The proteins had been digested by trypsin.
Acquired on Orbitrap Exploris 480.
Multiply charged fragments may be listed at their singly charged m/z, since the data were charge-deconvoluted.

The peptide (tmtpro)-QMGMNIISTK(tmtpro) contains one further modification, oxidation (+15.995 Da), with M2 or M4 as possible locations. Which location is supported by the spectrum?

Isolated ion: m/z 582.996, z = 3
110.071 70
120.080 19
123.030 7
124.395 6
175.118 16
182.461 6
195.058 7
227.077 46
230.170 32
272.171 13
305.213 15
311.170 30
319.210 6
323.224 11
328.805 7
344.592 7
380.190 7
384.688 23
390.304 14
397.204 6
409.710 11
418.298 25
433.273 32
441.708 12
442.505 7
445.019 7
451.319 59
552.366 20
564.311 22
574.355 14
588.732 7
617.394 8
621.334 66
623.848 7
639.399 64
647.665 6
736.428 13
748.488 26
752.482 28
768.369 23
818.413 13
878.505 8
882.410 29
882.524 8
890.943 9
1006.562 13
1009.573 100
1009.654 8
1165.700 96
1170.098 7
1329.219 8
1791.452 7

Ion(s) b2+ at 564.311 and b3+ at 621.334: match for M4, no match for M2. M4 bears the modification, and the peptide is (tmtpro)-QMGM(ox)NIISTK(tmtpro).

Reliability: near certain
Peak annotations:
305.213  whole tag
433.273  b1+
451.319  y1+
552.366  y2+
564.311  b2+
621.334  b3+
639.399  y3+
752.482  y4+
768.369  b4+
818.413  b5-CH4SO+
882.410  b5+